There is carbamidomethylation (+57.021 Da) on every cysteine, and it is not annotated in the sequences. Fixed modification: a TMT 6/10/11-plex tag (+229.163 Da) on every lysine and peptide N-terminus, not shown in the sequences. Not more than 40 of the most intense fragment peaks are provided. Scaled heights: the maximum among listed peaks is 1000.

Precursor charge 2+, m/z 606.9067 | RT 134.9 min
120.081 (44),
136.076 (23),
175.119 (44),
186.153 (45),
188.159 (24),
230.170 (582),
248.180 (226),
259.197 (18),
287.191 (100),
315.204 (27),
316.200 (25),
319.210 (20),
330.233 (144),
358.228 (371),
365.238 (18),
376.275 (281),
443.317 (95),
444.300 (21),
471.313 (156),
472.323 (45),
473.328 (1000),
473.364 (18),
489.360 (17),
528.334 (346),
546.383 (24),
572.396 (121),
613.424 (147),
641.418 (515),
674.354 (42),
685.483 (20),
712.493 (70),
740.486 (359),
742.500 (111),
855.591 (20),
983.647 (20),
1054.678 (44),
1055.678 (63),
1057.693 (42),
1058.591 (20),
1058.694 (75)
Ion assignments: [(376.275, "y1+ +K"), (473.328, "y2+ +P"), (572.396, "y3+ +V"), (685.483, "y4+ +L"), (742.500, "y5+ +G"), (855.591, "y6+ +I"), (287.191, "b1+ +G"), (358.228, "b2+ +A"), (471.313, "b3+ +I"), (528.334, "b4+ +G"), (641.418, "b5+ +L"), (740.486, "b6+ +V"), (259.197, "a1+"), (330.233, "a2+"), (443.317, "a3+"), (613.424, "a5+"), (712.493, "a6+"), (230.170, "tag ion")]
Interpretation: GAIGLVPK - secure, 99%
Mods: only the fixed ones
Monoisotopic mass: 1211.8007 Da
Mass error: -1.6 ppm
Matched intensity: 83%
Backbone bonds with an ion: 7 of 7
Source protein: Src kinase-associated phosphoprotein 2 (SKAP2, O75563)
Organism: Homo sapiens
Order taken from the database: none

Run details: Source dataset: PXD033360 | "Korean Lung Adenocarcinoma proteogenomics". organism=Homo sapiens. Conditions of this sample: material: lung tissue; clinical group: never-smoker lung adenocarcinoma without EGFR or ALK alteration; extract: tryptic peptides, high-pH reversed-phase fraction, global proteome; fraction: 23. enzyme=trypsin. MS/MS on Q Exactive, fragmentation by HCD.